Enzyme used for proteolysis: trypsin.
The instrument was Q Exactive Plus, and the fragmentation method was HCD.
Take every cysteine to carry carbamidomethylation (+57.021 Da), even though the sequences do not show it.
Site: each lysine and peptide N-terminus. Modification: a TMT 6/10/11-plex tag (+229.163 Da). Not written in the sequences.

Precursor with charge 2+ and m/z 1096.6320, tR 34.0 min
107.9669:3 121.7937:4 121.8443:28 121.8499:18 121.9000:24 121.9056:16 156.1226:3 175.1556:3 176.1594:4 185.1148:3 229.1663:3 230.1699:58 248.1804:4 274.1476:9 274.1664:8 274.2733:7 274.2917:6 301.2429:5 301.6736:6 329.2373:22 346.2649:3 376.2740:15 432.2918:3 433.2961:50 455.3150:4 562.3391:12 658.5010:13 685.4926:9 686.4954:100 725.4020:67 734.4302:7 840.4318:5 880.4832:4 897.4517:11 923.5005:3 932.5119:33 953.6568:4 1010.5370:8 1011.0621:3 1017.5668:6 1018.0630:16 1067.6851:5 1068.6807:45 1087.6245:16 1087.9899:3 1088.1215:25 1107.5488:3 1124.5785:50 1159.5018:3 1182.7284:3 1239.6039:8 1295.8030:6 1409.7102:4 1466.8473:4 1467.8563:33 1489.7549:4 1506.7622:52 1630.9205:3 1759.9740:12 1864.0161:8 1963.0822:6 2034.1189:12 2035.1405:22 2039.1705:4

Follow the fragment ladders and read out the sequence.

The precursor m/z of 1096.6320 at charge 2+ translates to a neutral mass of 2191.249 Da.

y ladder, starting at 19.018 for water plus a proton, read from the C-terminus:
y1 376.2740: +357.2562 = K(+229.16)
y2 433.2961: +57.0221 = G
y3 562.3391: +129.0430 = E
y4 725.4020: +163.0629 = Y
y5 840.4318: +115.0298 = D
y6 897.4517: +57.0199 = G
y7 1010.5370: +113.0853 = L/I
y8 1124.5785: +114.0415 = N
y9 1239.6039: +115.0254 = D
y11 1409.7102: +170.1063 = tentatively A + V, or G + L/I, order unknown
y12 1506.7622: +97.0520 = P
y13 1864.0161: +357.2539 = K(+229.16)
The last y ion falls 328.24 short of MH+, which corresponds to V with the terminal +229.16

b series read N-terminus first; origin at a proton (1.007):
b1 329.2373: +328.2300 = V with the terminal +229.16
b2 686.4954: +357.2581 = K(+229.16)
b? 953.6568: +267.1614 = an unread stretch
b? 1068.6807: +115.0239 = D
b? 1182.7284: +114.0477 = N
b? 1295.8030: +113.0746 = L/I
b? 1467.8563: +172.0533 = tentatively D + G, order unknown
b? 1630.9205: +163.0642 = Y
b? 1759.9740: +129.0535 = E
Beyond the last b ion, up to the whole peptide (MH+, less water): 414.27 = tentatively G + K(+229.16), order unknown

Together the steps give VKP<gap 170.1063>DNLGDYEGK, with each open stretch written as its mass. L stands for leucine or isoleucine, which have the same mass.

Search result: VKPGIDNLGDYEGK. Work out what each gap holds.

Gap 170.1063 -> GI (170.106)
Its calculated mass is 2191.246 Da, and the precursor gives 2191.249.

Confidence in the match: 99%
Fragment matches: 686.4954: b2, 725.4020: y4, 230.1699: tag ion, 1506.7622: y12, 433.2961: y2, 1124.5785: y8, 1068.6807: b6, 1467.8563: b10, 932.5119: y13++, 1088.1215: prec-NH3++, 329.2373: b1, 1087.6245: prec-H2O++, 376.2740: y1, 658.5010: a2, 1759.9740: b12, 562.3391: y3, 897.4517: y6, 1010.5370: y7, 1864.0161: y13, 1239.6039: y9, 734.4302: b10++, 1295.8030: b8, 301.2429: a1, 840.4318: y5, 953.6568: b5, 455.3150: int. KP, 880.4832: b12++, 1409.7102: y11, 1630.9205: b11, 923.5005: y13-H2O++, 1107.5488: y8-NH3, 1182.7284: b7